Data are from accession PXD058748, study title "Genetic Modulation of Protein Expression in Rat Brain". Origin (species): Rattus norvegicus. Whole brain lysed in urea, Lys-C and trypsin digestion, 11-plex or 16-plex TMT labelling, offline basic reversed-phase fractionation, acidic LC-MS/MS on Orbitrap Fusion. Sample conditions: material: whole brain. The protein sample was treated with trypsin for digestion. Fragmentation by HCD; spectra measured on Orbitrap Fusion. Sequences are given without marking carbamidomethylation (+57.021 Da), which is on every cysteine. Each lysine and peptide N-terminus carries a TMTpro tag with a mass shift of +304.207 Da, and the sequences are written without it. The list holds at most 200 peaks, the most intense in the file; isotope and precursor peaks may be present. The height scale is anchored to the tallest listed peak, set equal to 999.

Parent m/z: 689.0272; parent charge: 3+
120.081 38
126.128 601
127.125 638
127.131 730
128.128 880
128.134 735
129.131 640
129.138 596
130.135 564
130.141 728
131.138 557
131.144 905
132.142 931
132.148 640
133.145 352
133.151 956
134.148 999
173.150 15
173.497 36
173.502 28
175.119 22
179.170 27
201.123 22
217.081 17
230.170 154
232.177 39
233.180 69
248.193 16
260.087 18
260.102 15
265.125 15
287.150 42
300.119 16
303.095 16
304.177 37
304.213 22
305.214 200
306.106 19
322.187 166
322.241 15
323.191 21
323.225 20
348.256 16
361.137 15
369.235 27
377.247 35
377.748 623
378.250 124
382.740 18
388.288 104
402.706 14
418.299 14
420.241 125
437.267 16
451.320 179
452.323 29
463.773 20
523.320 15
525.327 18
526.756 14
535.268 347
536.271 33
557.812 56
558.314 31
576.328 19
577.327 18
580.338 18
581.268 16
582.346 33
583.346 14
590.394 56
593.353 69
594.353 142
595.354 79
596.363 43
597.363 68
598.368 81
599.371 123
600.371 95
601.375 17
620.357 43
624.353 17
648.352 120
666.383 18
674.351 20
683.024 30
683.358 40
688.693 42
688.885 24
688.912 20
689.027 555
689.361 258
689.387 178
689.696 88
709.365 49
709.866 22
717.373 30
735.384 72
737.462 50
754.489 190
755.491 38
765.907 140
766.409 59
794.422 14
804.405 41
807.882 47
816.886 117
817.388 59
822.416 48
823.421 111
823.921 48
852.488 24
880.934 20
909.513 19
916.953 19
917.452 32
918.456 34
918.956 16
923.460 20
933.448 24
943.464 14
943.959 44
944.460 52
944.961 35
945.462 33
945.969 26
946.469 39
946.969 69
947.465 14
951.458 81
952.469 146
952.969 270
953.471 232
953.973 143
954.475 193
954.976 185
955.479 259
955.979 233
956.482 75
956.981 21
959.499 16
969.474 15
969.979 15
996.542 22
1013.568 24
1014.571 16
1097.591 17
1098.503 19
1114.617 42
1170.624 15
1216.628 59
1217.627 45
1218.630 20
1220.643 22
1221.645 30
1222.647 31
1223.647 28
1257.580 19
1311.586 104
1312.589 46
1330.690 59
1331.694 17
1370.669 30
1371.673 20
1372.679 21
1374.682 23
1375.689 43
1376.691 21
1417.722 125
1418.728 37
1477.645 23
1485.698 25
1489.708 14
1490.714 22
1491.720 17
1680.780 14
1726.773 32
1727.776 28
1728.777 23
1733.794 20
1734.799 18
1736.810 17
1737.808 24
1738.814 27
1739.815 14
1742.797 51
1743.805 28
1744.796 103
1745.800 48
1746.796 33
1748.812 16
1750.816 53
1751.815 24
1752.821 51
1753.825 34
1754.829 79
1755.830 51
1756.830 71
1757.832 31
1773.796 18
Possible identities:
1. DDISSETSGDFRK: 99%
PTMs: only the fixed ones | Molecular formula: C75[13C]14H143N19[15N]4O32 | Theoretical neutral mass: 2064.0621 Da | Precursor error: -1.1 ppm | Intensity explained: 73% | Bonds covered: 11 of 12 | Source protein: Annexin A3 (Anxa3, P14669) | Residues: 143-155 | Precursor neutral mass: 2064.060 Da | Order not shown by the fragments: G9-D10
Annotation: y1 (451.320) | y2++ (304.213) | y3 (754.489) | y3++ (377.748) | y5++ (463.773) | y6 (1013.568) | y7 (1114.617) | y7++ (557.812) | y9 (1330.690) | y10 (1417.722) | y10++ (709.365) | y11++ (765.907) | y12++ (823.421) | b1 (420.241) | b2 (535.268) | b3 (648.352) | b4 (735.384) | b5 (822.416) | b6 (951.458) | b10 (1311.586) | b12++ (807.882) | y2-NH3 (590.394) | y3-NH3 (737.462) | y3-NH3++ (369.235) | y4-NH3 (852.488) | y5-NH3 (909.513) | y6-NH3 (996.542) | y7-NH3 (1097.591) | b4-H2O (717.373) | b5-H2O (804.405) | b6-H2O (933.448) | a3 (620.357) | a5 (794.422) | a6 (923.460) | precursor-H2O+++ (683.024) | precursor+++ (689.027) | int IS (201.123) | int SE (217.081) | int SGD (260.087) | int FR (304.177) | int TSGD (361.137) | F immonium (120.081) | intact tag (305.214) | tag reporter (126.128) | tag reporter (127.125) | tag reporter (127.131) | tag reporter (128.128) | tag reporter (128.134) | tag reporter (129.131) | tag reporter (129.138) | tag reporter (130.135) | tag reporter (130.141) | tag reporter (131.138) | tag reporter (131.144) | tag reporter (132.142) | tag reporter (132.148) | tag reporter (133.145) | tag reporter (133.151) | tag reporter (134.148) | y3++ isotope (378.250) | y1 isotope (452.323) | b2 isotope (536.271) | y7++ isotope (558.314) | precursor-H2O+++ isotope (683.358) | precursor+++ isotope (689.361) | precursor+++ 2nd isotope (689.696) | y10++ isotope (709.866) | y3 isotope (755.491) | y11++ isotope (766.409) | y12++ isotope (823.921) | y6 isotope (1014.571) | b10 isotope (1312.589) | y9 isotope (1331.694) | y10 isotope (1418.728)